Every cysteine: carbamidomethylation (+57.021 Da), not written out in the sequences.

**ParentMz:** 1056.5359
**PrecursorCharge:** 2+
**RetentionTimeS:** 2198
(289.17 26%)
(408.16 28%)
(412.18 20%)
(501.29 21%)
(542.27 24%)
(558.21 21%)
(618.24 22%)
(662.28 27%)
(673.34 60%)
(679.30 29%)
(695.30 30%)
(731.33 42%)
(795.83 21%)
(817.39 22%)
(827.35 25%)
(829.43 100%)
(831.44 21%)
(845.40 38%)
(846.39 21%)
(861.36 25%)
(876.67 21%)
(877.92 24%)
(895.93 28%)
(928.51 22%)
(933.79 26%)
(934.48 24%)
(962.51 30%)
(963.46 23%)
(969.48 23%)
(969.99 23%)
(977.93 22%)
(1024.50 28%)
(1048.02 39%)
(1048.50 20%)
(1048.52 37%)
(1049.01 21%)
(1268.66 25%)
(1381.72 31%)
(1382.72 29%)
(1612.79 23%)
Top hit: SSALGDSINPNQVGVGDNVIR
Match probability: 99%
Share of listed intensity explained: 47% | Cleavages seen: 10 of 20 | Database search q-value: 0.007 | Peptide ends: one end was not made by the enzyme
Peak annotations: y4 501.29, b7 618.24, y6 673.34, b8 731.33, a9 817.39, b9-H2O 827.35, y8 829.43, b9 845.40, b9 13C 846.39, y17++ 877.92, y9 928.51, y18++ 934.48, y19++ 969.48, precursor-NH3++ 1048.52, y13 1381.72, y13 13C 1382.72

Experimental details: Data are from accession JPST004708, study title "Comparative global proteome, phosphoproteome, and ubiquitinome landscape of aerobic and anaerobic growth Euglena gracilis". organism=Euglena gracilis. Conditions of this sample: strain: NIES-48; material: cells; treatment: anaerobic (sealed, dark, no shaking, 2 days); medium: nitrogen-free modified Cramer-Myers medium pH 3.5; extract: K-epsilon-GG ubiquitin remnant peptide enrichment; method: timsTOF HT, 60 min gradient, DDA. Digested with trypsin. MS2 resolution: low (0.5 m/z tolerance).